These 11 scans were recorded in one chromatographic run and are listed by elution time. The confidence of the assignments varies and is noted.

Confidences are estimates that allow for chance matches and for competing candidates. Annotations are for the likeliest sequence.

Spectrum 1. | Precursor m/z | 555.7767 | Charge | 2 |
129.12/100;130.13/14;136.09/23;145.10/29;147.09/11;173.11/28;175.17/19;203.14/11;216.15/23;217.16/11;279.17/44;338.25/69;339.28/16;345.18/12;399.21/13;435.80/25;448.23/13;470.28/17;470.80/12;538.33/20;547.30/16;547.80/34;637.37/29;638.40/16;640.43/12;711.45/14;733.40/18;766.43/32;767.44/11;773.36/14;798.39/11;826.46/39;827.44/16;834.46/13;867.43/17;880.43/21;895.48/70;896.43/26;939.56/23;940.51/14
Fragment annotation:
mz,ion
175.17,y1
338.25,y2
637.37,y5
766.43,y6
895.48,y7
448.23,y7++
216.15,b2
345.18,b3
773.36,b7
640.43,b6-H2O
136.09,Imm-Y
638.40,y5 M+1
767.44,y6 M+1
896.43,y7 M+1
What it could be: {"SKEEALDYR": "confident"}
Chemical formula: C47H75N13O18; From protein: Aspartyl/glutamyl-tRNA(Asn/Gln) amidotransferase subunit B (gatB, A9A1C9); Position in protein: 257-265

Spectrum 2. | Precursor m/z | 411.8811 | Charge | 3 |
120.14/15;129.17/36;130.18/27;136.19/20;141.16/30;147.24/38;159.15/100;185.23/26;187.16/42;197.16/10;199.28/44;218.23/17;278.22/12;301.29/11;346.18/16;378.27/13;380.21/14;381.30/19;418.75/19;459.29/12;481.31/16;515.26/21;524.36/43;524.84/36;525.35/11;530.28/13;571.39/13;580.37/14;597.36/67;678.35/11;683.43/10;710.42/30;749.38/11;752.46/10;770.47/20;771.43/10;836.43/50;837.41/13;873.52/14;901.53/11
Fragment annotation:
mz,ion
147.24,y1
278.22,y2
524.36,y10++
187.16,b2
129.17,y1-H2O
159.15,a2
What it could be: {"DASGRPLTASMK": "probable"}
Chemical formula: C50H88N16O18S; From protein: Transcription initiation factor IIB (tfb, A9A511); Position in protein: 83-94

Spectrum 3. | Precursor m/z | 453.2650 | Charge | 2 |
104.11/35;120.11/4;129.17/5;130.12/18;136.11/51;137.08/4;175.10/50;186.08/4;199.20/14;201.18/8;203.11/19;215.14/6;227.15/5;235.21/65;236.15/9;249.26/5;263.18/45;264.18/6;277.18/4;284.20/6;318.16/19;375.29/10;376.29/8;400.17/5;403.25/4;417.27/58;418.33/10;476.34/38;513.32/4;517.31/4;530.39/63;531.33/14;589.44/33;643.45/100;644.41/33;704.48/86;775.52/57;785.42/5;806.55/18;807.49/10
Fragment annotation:
mz,ion
175.10,y1
417.27,y4
530.39,y5
643.45,y6
806.55,y7
263.18,b2
376.29,b3
215.14,y2-NH3
400.17,y4-NH3
513.32,y5-NH3
235.21,a2
136.11,Imm-Y
418.33,y4 M+1
531.33,y5 M+1
644.41,y6 M+1
807.49,y7 M+1
What it could be: {"VYLIGQGR": "confident"}
Chemical formula: C41H68N12O11; From protein: Adenosylhomocysteinase (Nmar_0964, A9A2E9); Position in protein: 329-336

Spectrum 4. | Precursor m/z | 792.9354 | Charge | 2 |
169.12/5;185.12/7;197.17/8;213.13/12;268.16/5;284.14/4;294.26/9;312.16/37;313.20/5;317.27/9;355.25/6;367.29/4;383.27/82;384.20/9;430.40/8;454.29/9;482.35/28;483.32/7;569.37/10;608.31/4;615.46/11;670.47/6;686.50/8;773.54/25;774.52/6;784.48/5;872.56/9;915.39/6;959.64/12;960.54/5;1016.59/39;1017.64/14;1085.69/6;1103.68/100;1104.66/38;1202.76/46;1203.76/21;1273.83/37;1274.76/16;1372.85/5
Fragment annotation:
mz,ion
317.27,y3
430.40,y4
615.46,y6
686.50,y7
773.54,y8
872.56,y9
959.64,y10
1016.59,y11
1103.68,y12
1202.76,y13
1273.83,y14
1372.85,y15
213.13,b2
312.16,b3
383.27,b4
482.35,b5
569.37,b6
1085.69,y12-H2O
294.26,b3-H2O
608.31,b7-H2O
185.12,a2
284.14,a3
355.25,a4
454.29,a5
384.20,b4 M+1
483.32,b5 M+1
774.52,y8 M+1
960.54,y10 M+1
1017.64,y11 M+1
1104.66,y12 M+1
1203.76,y13 M+1
1274.76,y14 M+1
What it could be: {"DPVAVSGSVSAGQIGLK": "confident"}
Chemical formula: C68H117N19O24; From protein: Uncharacterized protein (Nmar_1201, A9A5U2); Position in protein: 199-215

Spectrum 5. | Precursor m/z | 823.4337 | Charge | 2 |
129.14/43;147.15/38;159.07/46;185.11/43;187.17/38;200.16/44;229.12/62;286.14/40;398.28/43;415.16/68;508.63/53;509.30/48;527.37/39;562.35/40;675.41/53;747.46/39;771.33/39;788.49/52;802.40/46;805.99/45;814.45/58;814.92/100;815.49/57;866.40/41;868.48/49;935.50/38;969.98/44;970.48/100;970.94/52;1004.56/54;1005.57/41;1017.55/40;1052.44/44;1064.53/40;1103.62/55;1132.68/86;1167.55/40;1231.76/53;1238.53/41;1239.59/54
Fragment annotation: nothing assigned
What it could be: not identified

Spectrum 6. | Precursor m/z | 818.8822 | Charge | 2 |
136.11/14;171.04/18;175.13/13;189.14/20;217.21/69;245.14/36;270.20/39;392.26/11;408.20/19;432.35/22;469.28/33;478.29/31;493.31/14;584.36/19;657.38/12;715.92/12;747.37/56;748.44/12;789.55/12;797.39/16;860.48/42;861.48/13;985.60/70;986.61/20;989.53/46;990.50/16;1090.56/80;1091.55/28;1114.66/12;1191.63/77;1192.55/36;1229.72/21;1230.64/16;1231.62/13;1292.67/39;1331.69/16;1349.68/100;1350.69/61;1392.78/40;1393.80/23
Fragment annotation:
mz,ion
175.13,y1
469.28,y3
584.36,y4
747.37,y5
860.48,y6
989.53,y7
1090.56,y8
1191.63,y9
1292.67,y10
1349.68,y11
189.14,b2
1331.69,b12
715.92,y12-H2O++
171.04,b2-H2O
270.20,b3-H2O
136.11,Imm-Y
748.44,y5 M+1
861.48,y6 M+1
990.50,y7 M+1
1091.55,y8 M+1
1192.55,y9 M+1
1350.69,y11 M+1
What it could be: {"STVGTTTEIYDYMR": "confident"}
Chemical formula: C70H109N17O26S; From protein: UvrABC system protein A (uvrA, A9A4M2); Position in protein: 98-111

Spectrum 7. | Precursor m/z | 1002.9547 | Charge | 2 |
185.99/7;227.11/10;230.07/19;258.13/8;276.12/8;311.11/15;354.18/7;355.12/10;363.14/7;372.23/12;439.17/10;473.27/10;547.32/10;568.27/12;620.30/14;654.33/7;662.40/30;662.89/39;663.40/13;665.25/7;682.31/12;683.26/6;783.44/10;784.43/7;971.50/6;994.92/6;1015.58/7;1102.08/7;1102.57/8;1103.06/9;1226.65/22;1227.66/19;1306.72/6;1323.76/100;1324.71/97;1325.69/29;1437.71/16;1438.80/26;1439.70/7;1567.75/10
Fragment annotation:
mz,ion
473.27,y4
620.30,y5
783.44,y6
1015.58,y8
1226.65,y10
1323.76,y11
662.40,y11++
1437.71,y12
311.11,b2
439.17,b3
568.27,b4
682.31,b5
1306.72,y11-NH3
665.25,b5-NH3
654.33,a5
994.92,prec-NH3++
683.26,b5 M+1
1227.66,y10 M+1
1324.71,y11 M+1
What it could be: {"YM(ox)QENPPNTMYFNLAR": "confident"}
Chemical formula: C88H129N23O27S2; From protein: Serine--pyruvate transaminase (Nmar_1731, A9A2V0); Position in protein: 210-225

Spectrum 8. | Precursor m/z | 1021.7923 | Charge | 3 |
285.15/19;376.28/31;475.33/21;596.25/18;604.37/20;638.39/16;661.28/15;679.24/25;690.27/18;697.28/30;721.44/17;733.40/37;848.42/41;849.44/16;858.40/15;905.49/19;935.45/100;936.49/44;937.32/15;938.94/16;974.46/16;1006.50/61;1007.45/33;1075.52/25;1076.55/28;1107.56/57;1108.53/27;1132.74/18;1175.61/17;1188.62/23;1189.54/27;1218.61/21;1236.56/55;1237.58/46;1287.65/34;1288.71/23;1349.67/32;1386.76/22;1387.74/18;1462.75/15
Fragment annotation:
mz,ion
376.28,y3
475.33,y4
604.37,y5
733.40,y6
848.42,y7
935.45,y8
1006.50,y9
1107.56,y10
1236.56,y11
1349.67,y12
1462.75,y13
596.25,b5
697.28,b6
1218.61,y11-H2O
679.24,b6-H2O
905.49,b17-H2O++
849.44,y7 M+1
936.49,y8 M+1
1007.45,y9 M+1
1237.58,y11 M+1
What it could be: {"TSYDETPSTEFNSAALLETASDEEVNSR": "probable"}
Chemical formula: C127H195N33O55; From protein: Uncharacterized protein (Nmar_0836, A9A5M1); Position in protein: 122-149

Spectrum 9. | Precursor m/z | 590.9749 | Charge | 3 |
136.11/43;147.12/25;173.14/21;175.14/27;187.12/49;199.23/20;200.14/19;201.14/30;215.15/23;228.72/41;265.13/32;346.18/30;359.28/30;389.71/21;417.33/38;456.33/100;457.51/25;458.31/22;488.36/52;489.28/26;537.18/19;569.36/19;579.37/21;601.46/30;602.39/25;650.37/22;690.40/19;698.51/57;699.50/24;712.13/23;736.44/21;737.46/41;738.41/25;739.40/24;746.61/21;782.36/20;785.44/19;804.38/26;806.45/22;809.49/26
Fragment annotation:
mz,ion
175.14,y1
488.36,y4
601.46,y5
698.51,y6
346.18,b3-H2O
746.61,b13-H2O++
265.13,a2
537.18,b9++ or y9-H2O++
136.11,Imm-Y
699.50,y6 M+1
What it could be: {"EYAAVFYDNPILISR": "probable"}
Chemical formula: C83H123N19O24; From protein: NADH dehydrogenase (Quinone) (Nmar_0279, A9A347); Position in protein: 195-209

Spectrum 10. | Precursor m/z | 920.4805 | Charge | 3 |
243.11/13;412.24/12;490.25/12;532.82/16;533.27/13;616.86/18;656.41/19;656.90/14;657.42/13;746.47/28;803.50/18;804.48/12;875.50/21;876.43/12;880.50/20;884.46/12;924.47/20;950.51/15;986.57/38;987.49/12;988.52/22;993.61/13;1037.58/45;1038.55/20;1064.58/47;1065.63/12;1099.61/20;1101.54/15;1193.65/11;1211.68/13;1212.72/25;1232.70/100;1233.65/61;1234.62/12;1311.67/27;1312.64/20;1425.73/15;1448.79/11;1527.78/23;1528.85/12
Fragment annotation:
mz,ion
746.47,y6
875.50,y7
988.52,y8
1232.70,y10
616.86,y10++
243.11,b4++
880.50,b8
993.61,b9
1064.58,b10
532.82,b10++
1211.68,b11
656.90,b12++
1527.78,b14
1193.65,b11-H2O
876.43,y7 M+1
1065.63,b10 M+1
1233.65,y10 M+1
1528.85,b14 M+1
What it could be: {"ETRPLPDALAFTSQPFIEGLTWNR": "probable"}
Chemical formula: C126H191N33O37; From protein: Phosphoesterase DHHA1 (Nmar_1509, A9A4V1); Position in protein: 201-224

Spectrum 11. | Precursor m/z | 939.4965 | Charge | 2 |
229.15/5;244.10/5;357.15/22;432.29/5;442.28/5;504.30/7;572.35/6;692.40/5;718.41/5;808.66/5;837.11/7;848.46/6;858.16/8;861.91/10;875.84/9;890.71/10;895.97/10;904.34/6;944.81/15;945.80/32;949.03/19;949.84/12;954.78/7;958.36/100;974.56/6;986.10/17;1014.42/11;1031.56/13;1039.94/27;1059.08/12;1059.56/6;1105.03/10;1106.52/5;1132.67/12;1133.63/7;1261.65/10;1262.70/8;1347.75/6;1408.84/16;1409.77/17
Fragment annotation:
mz,ion
432.29,y4
974.56,y10
1031.56,y11
1132.67,y12
1261.65,y13
1408.84,y14
229.15,b2
357.15,b3
904.34,b8
958.36,b9-NH3
442.28,a4
718.41,a6
1347.75,a13
1262.70,y13 M+1
1409.77,y14 M+1
What it could be: {"IDQIFETGASVDVAAITK": "probable"}
Chemical formula: C83H136N20O29; From protein: Large ribosomal subunit protein uL3 (rpl3, A9A5J4); Position in protein: 187-204

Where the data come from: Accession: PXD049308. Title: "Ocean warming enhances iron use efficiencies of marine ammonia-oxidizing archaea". The sample material stems from Nitrosopumilus maritimus SCM1. Experimental condition: strain: SCM1; material: whole cells; medium: trace metal clean medium with 1 mM ammonia. Proteins were digested with trypsin. Spectra were acquired on Orbitrap Fusion. The fragment scans are low resolution (about ±0.5 m/z).